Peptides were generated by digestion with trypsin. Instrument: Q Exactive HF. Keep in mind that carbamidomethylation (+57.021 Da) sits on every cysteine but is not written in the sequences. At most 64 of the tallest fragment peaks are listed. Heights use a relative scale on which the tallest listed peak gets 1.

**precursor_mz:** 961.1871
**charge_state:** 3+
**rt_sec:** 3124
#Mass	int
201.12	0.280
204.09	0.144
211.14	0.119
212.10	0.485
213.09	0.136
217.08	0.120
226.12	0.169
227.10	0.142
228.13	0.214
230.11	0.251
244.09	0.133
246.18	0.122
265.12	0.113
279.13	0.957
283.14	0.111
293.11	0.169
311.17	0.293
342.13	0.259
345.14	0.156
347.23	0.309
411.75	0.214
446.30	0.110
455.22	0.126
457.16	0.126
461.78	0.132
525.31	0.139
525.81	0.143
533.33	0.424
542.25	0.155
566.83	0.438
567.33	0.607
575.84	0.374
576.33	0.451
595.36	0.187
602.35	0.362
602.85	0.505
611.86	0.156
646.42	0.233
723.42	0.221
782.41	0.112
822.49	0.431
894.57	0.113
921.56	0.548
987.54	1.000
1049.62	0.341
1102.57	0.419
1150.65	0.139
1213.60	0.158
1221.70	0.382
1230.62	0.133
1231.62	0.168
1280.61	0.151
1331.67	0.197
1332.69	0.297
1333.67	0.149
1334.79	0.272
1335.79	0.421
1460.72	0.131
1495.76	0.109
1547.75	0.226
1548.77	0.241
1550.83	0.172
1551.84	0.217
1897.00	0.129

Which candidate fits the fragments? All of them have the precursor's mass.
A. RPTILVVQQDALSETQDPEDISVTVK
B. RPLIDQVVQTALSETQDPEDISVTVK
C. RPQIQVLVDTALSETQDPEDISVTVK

RPLIDQVVQTALSETQDPEDISVTVK, choice B.

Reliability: very strong, 99%
Peaks accounted for:
m/z 201.12: LS internal
m/z 211.14: PL internal
m/z 212.10: QT-H2O internal
m/z 213.09: DP internal
m/z 217.08: SE internal
m/z 227.10: PE internal
m/z 228.13: QV internal
m/z 230.11: QT internal
m/z 244.09: DQ internal
m/z 246.18: y2
m/z 342.13: DPE internal
m/z 345.14: TQD internal
m/z 347.23: y3
m/z 411.75: b7++
m/z 446.30: y4
m/z 455.22: PEDI internal
m/z 457.16: DPED internal
m/z 525.31: b9++
m/z 525.81: b9++ isotope
m/z 533.33: y5
m/z 566.83: b10-H2O++
m/z 567.33: b10-NH3++
m/z 575.84: b10++
m/z 576.33: b10++ isotope
m/z 595.36: b5
m/z 602.35: b11-H2O++
m/z 602.85: b11-NH3++
m/z 646.42: y6
m/z 723.42: b6
m/z 822.49: b7
m/z 921.56: b8
m/z 987.54: y9
m/z 1049.62: b9
m/z 1102.57: y10
m/z 1150.65: b10
m/z 1213.60: y11-NH3
m/z 1221.70: b11
m/z 1230.62: y11
m/z 1231.62: y11 isotope
m/z 1331.67: y12
m/z 1334.79: b12
m/z 1335.79: b12 isotope
m/z 1460.72: y13
m/z 1547.75: y14
m/z 1548.77: y14 isotope